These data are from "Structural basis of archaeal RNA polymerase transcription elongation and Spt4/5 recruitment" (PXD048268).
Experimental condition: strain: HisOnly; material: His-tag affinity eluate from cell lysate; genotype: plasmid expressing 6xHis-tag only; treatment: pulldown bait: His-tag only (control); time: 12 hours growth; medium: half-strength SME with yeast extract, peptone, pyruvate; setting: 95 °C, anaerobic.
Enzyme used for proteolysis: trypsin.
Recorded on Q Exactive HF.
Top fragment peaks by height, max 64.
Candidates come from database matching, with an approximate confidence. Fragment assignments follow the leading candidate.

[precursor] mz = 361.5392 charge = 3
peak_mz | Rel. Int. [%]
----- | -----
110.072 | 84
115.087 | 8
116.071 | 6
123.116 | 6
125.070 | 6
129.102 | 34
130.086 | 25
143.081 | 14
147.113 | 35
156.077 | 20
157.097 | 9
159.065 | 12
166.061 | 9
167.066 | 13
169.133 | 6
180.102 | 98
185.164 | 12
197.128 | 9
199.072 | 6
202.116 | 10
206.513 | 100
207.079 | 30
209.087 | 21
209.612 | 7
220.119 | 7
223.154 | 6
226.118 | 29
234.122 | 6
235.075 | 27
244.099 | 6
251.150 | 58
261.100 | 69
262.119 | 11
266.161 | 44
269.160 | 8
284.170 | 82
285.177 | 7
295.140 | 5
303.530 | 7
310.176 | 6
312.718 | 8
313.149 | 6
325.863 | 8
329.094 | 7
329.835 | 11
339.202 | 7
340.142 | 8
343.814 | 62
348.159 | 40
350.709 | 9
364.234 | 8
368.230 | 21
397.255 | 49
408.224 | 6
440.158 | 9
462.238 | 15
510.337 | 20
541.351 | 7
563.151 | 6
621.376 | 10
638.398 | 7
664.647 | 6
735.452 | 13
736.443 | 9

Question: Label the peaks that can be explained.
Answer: {"immonium H": 110.072, "y1-H2O": 129.102, "y1-NH3": 130.086, "y1": 147.113, "b2-CH4SO": 197.128, "y2-H2O": 266.161, "y2": 284.170, "int SPQ-H2O": 295.140, "int SPQ": 313.149, "int PQI": 339.202, "b3": 348.159, "int ILH": 364.234, "y6++": 368.230, "y3": 397.255, "y4": 510.337, "y5-NH3": 621.376, "y5": 638.398, "y6": 735.452}

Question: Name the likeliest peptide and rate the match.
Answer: LM[+15.9949]SPQILHK
Conf.: very high, 99%

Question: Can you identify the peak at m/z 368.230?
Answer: The ion at m/z 368.230 is y6++, corresponding to the last 6 residues (PQILHK), charge 2+.

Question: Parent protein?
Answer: Acetate--CoA ligase [ADP-forming] II subunit beta (acdBII, Q8TZY8), residues 63 to 71.

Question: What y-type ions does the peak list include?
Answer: y1, y2, y3, y4, y5 and y6.

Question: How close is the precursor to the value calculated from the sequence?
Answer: A theoretical m/z of 361.5391 puts the error at +0.3 ppm.